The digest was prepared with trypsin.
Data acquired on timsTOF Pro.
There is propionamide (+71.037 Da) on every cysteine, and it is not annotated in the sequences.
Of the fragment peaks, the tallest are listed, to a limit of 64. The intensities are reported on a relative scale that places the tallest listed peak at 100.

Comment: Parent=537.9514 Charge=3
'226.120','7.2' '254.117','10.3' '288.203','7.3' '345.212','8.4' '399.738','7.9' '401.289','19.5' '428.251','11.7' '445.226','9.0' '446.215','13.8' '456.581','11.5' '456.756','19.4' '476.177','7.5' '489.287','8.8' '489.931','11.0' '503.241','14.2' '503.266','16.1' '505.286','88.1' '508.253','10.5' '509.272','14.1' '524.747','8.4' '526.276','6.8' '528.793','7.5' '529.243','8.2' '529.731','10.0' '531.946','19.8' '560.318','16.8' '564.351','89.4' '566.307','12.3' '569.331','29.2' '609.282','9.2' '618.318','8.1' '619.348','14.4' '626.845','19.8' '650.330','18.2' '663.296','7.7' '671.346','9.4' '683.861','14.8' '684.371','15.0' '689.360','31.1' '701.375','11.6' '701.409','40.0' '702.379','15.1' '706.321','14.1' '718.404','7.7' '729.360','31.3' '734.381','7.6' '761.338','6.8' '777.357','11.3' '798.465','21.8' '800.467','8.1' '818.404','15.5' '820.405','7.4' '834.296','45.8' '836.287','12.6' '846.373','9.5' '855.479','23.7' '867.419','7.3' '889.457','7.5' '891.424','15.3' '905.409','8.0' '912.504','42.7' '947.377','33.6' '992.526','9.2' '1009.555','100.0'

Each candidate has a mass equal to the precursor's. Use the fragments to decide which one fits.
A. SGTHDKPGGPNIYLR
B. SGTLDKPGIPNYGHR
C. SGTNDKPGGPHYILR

Answer C: SGTNDKPGGPHYILR.

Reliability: confident, 99%
Identified fragments: 288.203 -> y2, 399.738 -> y6^2, 401.289 -> y3, 428.251 -> y7^2, 446.215 -> int(PGGPH), 456.756 -> y8^2, 489.931 -> y13^3, 505.286 -> y9^2, 524.747 -> b11^2, 531.946 -> precursor-H2O^3, 564.351 -> y4, 569.331 -> y10^2, 609.282 -> int(PGGPHY), 626.845 -> y11^2, 683.861 -> y12^2, 684.371 -> y5-NH3, 701.409 -> y5, 734.381 -> y13^2, 798.465 -> y6, 855.479 -> y7, 912.504 -> y8, 992.526 -> y9-NH3, 1009.555 -> y9